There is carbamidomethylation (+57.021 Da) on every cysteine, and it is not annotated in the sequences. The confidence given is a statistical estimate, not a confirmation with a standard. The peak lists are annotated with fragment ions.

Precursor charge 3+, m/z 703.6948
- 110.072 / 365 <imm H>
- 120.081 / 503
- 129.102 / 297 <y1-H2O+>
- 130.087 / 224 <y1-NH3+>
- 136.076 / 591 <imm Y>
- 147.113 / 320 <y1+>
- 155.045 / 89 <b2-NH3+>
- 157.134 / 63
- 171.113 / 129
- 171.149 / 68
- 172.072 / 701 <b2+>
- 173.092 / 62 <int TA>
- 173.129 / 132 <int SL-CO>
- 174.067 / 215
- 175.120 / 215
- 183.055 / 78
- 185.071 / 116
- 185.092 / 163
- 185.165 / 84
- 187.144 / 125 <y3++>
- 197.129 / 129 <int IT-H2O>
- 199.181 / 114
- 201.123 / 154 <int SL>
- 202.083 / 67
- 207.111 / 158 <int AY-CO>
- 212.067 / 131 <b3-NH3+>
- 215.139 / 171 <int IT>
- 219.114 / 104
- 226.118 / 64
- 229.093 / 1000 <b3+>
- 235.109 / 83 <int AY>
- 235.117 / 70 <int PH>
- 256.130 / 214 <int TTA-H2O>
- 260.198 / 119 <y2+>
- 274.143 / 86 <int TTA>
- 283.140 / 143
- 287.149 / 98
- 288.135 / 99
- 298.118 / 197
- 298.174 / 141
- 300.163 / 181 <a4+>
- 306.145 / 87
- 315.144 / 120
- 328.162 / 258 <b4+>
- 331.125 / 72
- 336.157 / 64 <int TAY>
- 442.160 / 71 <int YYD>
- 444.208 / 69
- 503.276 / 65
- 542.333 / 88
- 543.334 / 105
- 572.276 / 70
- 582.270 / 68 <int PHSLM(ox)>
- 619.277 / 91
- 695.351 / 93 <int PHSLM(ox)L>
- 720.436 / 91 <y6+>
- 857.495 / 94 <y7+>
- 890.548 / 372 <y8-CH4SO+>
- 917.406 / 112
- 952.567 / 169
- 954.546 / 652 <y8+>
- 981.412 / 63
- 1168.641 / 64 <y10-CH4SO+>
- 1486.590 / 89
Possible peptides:
1) NGGVITTAYYDPHSLM(ox)LLK	confident
Molecular formula: C95H149N23O29S | Precursor error: +0.6 ppm | Intensity explained: 65% | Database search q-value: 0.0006 | Protein: Large ribosomal subunit protein uL15m (LOC118273266, A0A2H1VD17) | Taxon: Spodoptera frugiperda | Measured neutral mass: 2108.063 Da | Residues whose order the peaks leave open: N1-G2, I5-D11, S14-M16

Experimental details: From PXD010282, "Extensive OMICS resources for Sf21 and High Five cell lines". Species listed for the study: Spodoptera frugiperda and Trichoplusia ni. Conditions of this sample: strain: Sf21; material: cells; extract: tryptic peptides, high pH reversed-phase prefractionated; method: MaxQuant Andromeda peak list, HCD FTMS. The peptides come from proteins digested with trypsin. Where isotope peaks gave a fragment's charge, it was converted to its singly charged m/z.